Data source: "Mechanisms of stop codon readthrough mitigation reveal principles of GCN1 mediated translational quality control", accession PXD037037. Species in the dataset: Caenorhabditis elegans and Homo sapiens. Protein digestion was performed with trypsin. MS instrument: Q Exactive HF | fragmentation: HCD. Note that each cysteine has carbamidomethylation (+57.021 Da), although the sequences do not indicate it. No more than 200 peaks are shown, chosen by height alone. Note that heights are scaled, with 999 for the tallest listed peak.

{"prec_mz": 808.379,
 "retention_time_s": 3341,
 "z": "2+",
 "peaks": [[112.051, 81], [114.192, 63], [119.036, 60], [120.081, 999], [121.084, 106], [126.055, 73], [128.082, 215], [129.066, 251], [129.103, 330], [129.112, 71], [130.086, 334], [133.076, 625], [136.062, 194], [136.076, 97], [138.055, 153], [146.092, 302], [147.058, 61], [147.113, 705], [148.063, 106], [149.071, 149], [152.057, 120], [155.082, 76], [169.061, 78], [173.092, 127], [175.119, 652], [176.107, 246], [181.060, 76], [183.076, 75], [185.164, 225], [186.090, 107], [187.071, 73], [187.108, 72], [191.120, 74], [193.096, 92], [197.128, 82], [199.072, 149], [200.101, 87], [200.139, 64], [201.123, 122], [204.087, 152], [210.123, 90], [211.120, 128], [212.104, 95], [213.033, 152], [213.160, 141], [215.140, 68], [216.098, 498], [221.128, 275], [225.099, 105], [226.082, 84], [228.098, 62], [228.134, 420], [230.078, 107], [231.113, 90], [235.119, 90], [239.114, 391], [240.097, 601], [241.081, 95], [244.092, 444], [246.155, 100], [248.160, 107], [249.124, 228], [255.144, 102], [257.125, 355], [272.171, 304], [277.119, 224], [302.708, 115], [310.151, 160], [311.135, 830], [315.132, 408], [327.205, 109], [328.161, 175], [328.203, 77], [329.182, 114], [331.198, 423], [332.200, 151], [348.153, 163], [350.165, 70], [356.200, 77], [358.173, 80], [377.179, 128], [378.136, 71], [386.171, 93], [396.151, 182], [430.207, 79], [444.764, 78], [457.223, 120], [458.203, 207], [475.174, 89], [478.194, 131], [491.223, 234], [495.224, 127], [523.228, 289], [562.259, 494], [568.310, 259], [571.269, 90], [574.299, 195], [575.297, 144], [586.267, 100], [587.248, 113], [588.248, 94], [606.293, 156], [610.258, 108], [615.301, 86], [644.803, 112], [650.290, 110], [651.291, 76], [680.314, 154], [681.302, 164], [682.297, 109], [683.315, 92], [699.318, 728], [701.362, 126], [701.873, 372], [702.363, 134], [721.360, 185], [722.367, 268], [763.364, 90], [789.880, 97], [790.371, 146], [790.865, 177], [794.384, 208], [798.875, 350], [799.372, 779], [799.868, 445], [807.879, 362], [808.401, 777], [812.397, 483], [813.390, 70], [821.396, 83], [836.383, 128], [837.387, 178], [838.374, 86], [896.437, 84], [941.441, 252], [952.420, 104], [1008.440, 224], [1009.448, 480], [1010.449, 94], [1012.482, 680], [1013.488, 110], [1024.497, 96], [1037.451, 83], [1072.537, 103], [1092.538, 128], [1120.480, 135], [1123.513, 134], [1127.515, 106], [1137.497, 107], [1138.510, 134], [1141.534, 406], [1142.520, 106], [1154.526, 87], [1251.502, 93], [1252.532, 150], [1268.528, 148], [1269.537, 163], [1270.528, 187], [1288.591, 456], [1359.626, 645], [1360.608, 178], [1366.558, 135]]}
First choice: QQAFEAELHANSDR (firm)
Mods: none; Molecular formula: C67H102N22O25; Intensity explained: 37%; Cleavages seen: 11 of 13; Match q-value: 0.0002; From protein: Spectrin alpha chain (spc-1, Q21408); Position in protein: 1554-1567; Species: Caenorhabditis elegans; Measured neutral mass: 1614.743 Da; Order taken from the database: S12-D13
Peaks accounted for:
imm(F): 120.081
imm(F) 13C: 121.084
imm(R): 129.112
y1: 175.119
int. AN: 186.090
b2-H2O: 239.114
b2-NH3: 240.097
b2: 257.125
int. FE: 277.119
b3-H2O: 310.151
b3-NH3: 311.135
b3: 328.161
int. AFE: 348.153
y3: 377.179
b4-H2O: 457.223
b4-NH3: 458.203
y4: 491.223
y5: 562.259
y10^2+: 571.269
b5-H2O: 586.267
b5-NH3: 587.248
y11^2+: 644.803
y12^2+: 680.314
y6-H2O: 681.302
y6: 699.318
y7-H2O: 794.384
p-H2O^2+: 799.372
p-H2O^2+ 13C: 799.868
y7: 812.397
y8: 941.441
y9: 1012.482
y9 13C: 1013.488
y10-H2O: 1123.513
y10: 1141.534
y11: 1288.591
y12: 1359.626
Probably mixed in: FTNDQGDDFGSGTPR (2+), giving b2 249.124, y2 272.171, b4 478.194, y6 574.299, y7 721.360, y10 1008.440